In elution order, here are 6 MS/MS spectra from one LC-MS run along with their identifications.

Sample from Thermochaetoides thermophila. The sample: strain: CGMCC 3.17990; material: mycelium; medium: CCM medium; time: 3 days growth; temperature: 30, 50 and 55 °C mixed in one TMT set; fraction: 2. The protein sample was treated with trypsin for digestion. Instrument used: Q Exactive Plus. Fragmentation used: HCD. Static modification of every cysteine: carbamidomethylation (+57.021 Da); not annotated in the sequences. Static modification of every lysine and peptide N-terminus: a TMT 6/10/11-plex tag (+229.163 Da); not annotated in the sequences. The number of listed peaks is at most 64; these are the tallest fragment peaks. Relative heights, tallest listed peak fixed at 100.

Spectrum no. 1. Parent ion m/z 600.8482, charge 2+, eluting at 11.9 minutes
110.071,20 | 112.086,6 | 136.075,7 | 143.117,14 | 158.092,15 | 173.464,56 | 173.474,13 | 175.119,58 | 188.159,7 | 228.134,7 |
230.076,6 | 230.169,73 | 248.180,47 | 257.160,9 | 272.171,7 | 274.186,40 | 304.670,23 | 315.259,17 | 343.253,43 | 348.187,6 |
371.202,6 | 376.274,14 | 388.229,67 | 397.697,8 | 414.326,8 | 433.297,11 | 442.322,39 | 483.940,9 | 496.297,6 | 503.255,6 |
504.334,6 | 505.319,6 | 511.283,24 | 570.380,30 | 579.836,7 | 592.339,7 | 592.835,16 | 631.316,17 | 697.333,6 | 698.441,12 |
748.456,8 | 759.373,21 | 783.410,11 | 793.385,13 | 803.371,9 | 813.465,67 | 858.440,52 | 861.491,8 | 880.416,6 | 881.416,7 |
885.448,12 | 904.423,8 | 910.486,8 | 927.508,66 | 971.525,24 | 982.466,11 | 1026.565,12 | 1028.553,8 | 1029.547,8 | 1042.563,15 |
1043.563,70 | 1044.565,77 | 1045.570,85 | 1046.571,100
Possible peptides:
  LVQQN(+0.98)NVR, probability 98%
What each peak is: 230.17 [intact tag], 813.47 [b5], 388.23 [y3], 927.51 [b6], 175.12 [y1], 858.44 [y7], 343.25 [b1], 274.19 [y2], 442.32 [b2], 570.38 [b3], 759.37 [y6], 315.26 [a1], 631.32 [y5], 158.09 [y1-NH3], 698.44 [b4], 257.16 [y2-NH3], 910.49 [b6-NH3], 414.33 [a2], 592.34 [prec-NH3++], 228.13 [VQ internal], 371.20 [y3-NH3], 230.08 [N(+0.98)N internal], 503.26 [y4], 112.09 [imm. R-NH3]

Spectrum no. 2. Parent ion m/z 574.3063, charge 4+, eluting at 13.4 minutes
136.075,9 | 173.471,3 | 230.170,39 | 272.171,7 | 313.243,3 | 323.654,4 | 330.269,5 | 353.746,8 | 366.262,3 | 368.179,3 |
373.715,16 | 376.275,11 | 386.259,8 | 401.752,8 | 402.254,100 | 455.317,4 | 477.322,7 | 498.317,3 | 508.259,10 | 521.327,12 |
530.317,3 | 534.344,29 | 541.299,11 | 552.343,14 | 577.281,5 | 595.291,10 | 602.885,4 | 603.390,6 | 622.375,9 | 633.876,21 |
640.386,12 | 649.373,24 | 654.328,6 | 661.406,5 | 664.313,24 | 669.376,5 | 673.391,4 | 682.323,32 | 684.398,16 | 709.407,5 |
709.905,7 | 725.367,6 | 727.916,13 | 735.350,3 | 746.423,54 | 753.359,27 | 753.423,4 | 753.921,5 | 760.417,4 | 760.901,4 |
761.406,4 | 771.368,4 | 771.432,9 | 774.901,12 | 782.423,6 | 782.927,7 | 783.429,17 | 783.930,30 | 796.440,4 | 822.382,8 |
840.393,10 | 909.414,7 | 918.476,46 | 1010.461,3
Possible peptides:
  YDSSASSTYKPN(+0.98)GTK, probability 99%
What each peak is: 746.42 [y5], 230.17 [intact tag], 682.32 [b4], 534.34 [y3], 753.36 [b5], 664.31 [b4-H2O], 649.37 [y4], 633.88 [y7++], 373.72 [y5++], 684.40 [y8++], 552.34 [y6++], 727.92 [y9++], 774.90 [b10++], 521.33 [YK internal], 376.28 [y1], 595.29 [b3], 840.39 [b6], 508.26 [b2], 136.08 [imm. Y], 771.43 [y10++], 622.38 [TYK internal], 822.38 [b6-H2O], 477.32 [y2], 909.41 [b7-H2O], 725.37 [a5], 654.33 [a4], 709.41 [STYK internal], 577.28 [b3-H2O], 455.32 [KP internal], 735.35 [b5-H2O], 1010.46 [b8-H2O]

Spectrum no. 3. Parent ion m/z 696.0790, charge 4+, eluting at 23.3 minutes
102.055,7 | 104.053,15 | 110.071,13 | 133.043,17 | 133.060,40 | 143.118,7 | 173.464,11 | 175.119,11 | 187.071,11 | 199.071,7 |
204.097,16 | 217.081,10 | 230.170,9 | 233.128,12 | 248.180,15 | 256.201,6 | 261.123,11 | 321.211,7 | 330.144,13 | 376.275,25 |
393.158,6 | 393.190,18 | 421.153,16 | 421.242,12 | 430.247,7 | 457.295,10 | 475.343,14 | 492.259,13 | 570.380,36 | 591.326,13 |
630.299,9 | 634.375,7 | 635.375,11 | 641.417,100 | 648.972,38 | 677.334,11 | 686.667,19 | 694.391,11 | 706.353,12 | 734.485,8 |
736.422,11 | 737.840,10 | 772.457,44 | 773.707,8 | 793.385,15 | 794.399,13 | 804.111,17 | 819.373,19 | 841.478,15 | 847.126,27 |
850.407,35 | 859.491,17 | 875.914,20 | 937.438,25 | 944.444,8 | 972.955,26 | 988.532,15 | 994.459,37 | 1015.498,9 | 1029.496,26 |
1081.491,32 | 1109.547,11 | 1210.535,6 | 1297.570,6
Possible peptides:
  FVGTCPAGSHCAYLHGIPYCVAN with an M+1 precursor, probability 90%
What each peak is: 133.06 [y1], 648.97 [b16+++], 972.96 [b16++], 1029.50 [b17++], 875.91 [b14++], 686.67 [b17+++], 819.37 [b13++], 133.04 [imm. C(cam)], 204.10 [y2], 421.15 [PYC internal], 794.40 [b5], 110.07 [imm. H], 635.38 [b4 isotope], 187.07 [y2-NH3], 737.84 [b12++], 230.17 [intact tag], 944.44 [b15++], 634.38 [b4]

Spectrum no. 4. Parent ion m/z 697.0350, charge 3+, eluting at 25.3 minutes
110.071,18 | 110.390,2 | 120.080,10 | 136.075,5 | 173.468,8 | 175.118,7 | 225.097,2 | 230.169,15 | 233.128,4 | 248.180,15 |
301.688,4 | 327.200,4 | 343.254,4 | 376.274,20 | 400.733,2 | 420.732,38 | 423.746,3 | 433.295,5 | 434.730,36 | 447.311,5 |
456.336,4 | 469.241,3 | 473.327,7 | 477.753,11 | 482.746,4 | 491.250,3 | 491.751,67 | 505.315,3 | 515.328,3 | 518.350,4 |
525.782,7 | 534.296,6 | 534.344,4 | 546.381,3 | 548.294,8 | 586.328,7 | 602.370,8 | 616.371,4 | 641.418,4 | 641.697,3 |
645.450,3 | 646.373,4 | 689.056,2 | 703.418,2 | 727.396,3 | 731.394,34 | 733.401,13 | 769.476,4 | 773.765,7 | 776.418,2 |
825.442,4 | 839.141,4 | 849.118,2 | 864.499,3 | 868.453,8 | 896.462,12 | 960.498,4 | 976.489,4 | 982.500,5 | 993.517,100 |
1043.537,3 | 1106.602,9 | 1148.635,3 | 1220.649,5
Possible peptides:
  LICDHNIPYSMVQIR with an M+1 precursor, probability 99%
What each peak is: 993.52 [y8], 491.75 [b6++], 434.73 [b5++], 731.39 [b4], 110.07 [imm. H], 230.17 [intact tag], 733.40 [y6], 896.46 [y7], 1106.60 [y9], 548.29 [b7++], 868.45 [b5], 175.12 [y1], 982.50 [b6], 1220.65 [y10], 136.08 [imm. Y], 616.37 [b3], 456.34 [b2], 343.25 [b1], 646.37 [y5], 482.75 [b6-H2O++], 976.49 [y8-NH3], 515.33 [y4]

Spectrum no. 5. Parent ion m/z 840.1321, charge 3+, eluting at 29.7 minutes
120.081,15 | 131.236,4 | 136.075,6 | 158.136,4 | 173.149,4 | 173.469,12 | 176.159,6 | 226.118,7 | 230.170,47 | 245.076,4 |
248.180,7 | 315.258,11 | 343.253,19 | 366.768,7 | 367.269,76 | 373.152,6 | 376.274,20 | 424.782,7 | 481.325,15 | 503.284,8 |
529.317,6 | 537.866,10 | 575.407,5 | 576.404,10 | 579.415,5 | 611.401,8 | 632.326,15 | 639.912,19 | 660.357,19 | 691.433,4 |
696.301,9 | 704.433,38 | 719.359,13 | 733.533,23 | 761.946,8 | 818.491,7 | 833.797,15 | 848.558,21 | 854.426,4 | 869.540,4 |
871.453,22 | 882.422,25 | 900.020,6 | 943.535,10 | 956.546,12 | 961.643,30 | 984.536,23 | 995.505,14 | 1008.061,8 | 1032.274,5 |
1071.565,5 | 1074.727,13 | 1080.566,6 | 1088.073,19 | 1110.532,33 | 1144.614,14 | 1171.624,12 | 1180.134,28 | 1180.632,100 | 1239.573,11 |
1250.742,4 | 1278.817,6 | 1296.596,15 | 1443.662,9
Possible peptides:
  LCESYLDEGFILDKK with an M+1 precursor, probability 99%
What each peak is: 367.27 [y2++], 230.17 [intact tag], 704.43 [y8++], 1110.53 [b7], 961.64 [y4], 882.42 [b5], 733.53 [y2], 848.56 [y3], 376.27 [y1], 639.91 [y7++], 343.25 [b1], 1088.07 [y14++], 632.33 [b3], 1296.60 [b9], 481.33 [y4++], 833.80 [prec-H2O+++], 120.08 [imm. F], 995.51 [b6], 1074.73 [y5], 719.36 [b4], 315.26 [a1], 1239.57 [b8], 537.87 [y5++], 943.54 [y12++], 1443.66 [b10], 611.40 [y6++], 761.95 [y9++], 503.28 [b2], 1008.06 [y13++], 818.49 [y10++], 424.78 [y3++], 900.02 [y11++], 1278.82 [y7], 136.08 [imm. Y], 1071.57 [b14++], 854.43 [a5], 245.08 [DE internal]

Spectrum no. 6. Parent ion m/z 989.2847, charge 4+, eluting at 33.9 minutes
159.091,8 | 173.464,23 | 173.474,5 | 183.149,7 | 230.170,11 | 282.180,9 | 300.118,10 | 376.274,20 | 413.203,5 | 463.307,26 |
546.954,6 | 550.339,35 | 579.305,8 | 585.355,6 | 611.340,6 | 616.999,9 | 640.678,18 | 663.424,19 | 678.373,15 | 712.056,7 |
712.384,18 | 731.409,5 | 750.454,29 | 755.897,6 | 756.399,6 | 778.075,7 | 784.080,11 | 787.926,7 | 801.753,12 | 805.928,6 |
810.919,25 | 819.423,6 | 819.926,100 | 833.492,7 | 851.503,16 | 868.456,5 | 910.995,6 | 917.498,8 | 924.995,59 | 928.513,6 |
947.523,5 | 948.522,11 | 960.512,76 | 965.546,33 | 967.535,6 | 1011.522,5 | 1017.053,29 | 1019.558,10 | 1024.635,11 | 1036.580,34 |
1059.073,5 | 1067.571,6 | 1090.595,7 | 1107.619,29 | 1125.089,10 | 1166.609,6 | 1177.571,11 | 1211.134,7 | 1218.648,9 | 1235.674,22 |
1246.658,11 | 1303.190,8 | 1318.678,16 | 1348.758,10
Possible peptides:
  AAAAAVQVLHDM(+15.99)SQPIALTDTAALLQAANTSLSSK with an M+1 precursor, probability 98%
What each peak is: 819.93 [b14++], 960.51 [b17++], 925.00 [b16++], 550.34 [y3], 1036.58 [y8], 965.55 [y7], 1017.05 [b18++], 750.45 [y5], 1107.62 [y9], 463.31 [y2], 810.92 [b14-H2O++], 1235.67 [y10], 376.27 [y1], 663.42 [y4], 712.38 [b12++], 851.50 [y6], 1024.64 [b9], 1246.66 [b23++], 230.17 [intact tag], 948.52 [y7-NH3], 1125.09 [b20++], 1019.56 [y8-NH3], 1348.76 [y11], 282.18 [PIA internal], 1218.65 [y10-NH3], 1303.19 [b24++], 833.49 [y6-H2O], 1211.13 [b22++], 756.40 [b13++ isotope], 585.36 [b5], 1067.57 [b19++], 1166.61 [b21-H2O++], 611.34 [PIALTD internal], 755.90 [b13++], 1059.07 [b19-NH3++], 868.46 [b15++]